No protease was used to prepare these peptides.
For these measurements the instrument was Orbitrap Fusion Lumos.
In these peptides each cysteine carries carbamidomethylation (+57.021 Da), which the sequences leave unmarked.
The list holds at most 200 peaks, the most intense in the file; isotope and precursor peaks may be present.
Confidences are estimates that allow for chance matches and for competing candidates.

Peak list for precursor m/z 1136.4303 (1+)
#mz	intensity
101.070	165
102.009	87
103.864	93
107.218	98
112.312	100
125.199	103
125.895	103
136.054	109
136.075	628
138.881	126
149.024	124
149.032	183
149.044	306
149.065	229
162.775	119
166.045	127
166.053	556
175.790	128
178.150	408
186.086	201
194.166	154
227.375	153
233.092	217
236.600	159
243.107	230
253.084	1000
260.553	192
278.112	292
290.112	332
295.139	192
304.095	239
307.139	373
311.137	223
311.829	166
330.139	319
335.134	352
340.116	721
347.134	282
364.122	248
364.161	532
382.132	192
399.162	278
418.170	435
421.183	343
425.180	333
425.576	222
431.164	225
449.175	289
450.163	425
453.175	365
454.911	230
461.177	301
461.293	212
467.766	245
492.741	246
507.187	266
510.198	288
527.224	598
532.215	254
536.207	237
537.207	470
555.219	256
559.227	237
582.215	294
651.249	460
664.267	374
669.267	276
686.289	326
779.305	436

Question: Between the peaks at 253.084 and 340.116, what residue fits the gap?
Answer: Between the peaks lies a gap of 87.032, matching serine (S), for which the residue mass is 87.032.

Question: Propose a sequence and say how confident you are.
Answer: GYGGGYGGQSSM(+15.99) (99%)

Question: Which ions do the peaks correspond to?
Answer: 101.070 immonium Q; 136.075 immonium Y; 166.053 y1; 243.107 internal GGQ; 253.084 y2; 278.112 b3; 307.139 a4; 330.139 internal GGQS; 335.134 b4; 340.116 y3; 450.163 y4-H2O; 527.224 a6; 537.207 b6-H2O; 555.219 b6; 582.215 y6; 651.249 b8-H2O; 669.267 b8; 779.305 b9-H2O

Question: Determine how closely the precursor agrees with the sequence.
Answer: Computed m/z 1136.4313, giving -0.9 ppm error.